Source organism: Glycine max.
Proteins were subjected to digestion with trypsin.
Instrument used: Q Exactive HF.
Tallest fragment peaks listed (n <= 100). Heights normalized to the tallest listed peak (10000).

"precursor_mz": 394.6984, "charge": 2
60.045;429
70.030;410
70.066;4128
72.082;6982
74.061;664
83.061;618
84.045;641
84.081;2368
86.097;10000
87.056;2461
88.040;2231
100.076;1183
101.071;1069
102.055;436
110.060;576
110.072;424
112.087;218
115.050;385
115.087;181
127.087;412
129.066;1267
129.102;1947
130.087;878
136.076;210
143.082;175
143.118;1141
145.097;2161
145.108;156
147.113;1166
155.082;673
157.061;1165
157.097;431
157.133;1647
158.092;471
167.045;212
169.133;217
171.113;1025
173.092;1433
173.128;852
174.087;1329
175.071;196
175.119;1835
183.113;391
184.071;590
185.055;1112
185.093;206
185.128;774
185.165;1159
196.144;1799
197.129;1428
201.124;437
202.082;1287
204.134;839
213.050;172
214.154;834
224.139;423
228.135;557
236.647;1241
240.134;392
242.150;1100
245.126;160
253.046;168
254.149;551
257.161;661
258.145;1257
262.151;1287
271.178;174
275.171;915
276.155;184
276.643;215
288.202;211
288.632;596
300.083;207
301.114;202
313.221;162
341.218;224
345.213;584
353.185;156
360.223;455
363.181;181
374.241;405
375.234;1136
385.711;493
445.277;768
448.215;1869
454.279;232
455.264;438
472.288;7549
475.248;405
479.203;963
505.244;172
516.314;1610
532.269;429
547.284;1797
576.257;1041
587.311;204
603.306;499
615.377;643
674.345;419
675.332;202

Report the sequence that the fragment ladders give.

Neutral precursor mass: 787.382 Da, from m/z 394.6984 at charge 2+.

y ladder (C-terminus first), start = water + proton (19.018):
y1 175.119: +156.101 = R
y2 288.202: +113.083 = L/I
y3 375.234: +87.032 = S
y4 472.288: +97.054 = P
y5 587.311: +115.023 = D
y6 674.345: +87.034 = S
Gap from the last y ion to MH+: 114.04 = N

The spectrum matches NSDPSLR, whose calculated mass is 787.382 Da. Caveat: nothing in these steps tells L from I.

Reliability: high, 99%
Matched peaks:
mz,ion
60.045,imm S
70.066,imm P
86.097,imm L/I
87.056,a1
88.040,imm D
112.087,imm R-NH3
158.092,y1-NH3
174.087,a2
175.119,y1
184.071,b2-H2O
185.055,b2-NH3
202.082,b2
228.135,y4-NH3²⁺
236.647,y4²⁺
271.178,y2-NH3
288.202,y2
300.083,b3-NH3
375.234,y3
454.279,y4-H2O
455.264,y4-NH3
472.288,y4
587.311,y5
674.345,y6